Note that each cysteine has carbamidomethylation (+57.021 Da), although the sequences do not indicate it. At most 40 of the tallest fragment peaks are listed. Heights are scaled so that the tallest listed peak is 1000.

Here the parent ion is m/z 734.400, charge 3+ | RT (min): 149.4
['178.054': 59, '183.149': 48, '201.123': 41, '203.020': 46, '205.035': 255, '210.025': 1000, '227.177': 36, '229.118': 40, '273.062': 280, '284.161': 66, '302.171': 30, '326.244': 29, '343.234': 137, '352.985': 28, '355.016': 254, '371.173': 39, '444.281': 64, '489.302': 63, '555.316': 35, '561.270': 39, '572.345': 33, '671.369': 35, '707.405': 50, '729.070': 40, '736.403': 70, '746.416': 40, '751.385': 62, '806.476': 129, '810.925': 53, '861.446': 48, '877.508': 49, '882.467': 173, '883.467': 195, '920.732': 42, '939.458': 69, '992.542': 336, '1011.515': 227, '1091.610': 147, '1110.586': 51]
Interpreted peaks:
ion	m/z
y3 +PVK	343.23
y4 +T	444.28
y5 +Q	572.35
y7 +FY	882.47
y8 +E	1011.52
y9 +V	1110.59
b2 +LL	227.18
b6	707.41
b7 +V	806.48
b8 +A	877.51
b9 +D	992.54
b10 +V	1091.61
y5-NH3	555.32
y7+i	883.47
Sequences that fit:
* LLHLETVADVVEFYQTPVK - confident
Mods: none
Molecular formula: C103H161N23O30
Monoisotopic mass: 2200.1780 Da
Explained intensity: 37%
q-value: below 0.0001
Protein match: Large ribosomal subunit protein mL50 (mrpl-50, Q22623)
Species: Caenorhabditis elegans
Measured neutral mass: 2200.178 Da

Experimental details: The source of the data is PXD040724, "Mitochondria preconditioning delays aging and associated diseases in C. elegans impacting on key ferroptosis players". The sample comes from Caenorhabditis elegans. The sample: material: whole worms; extract: tryptic digest of worm lysate. Enzymatic digestion was performed using trypsin. The mass spectrometer used for acquisition was Q Exactive.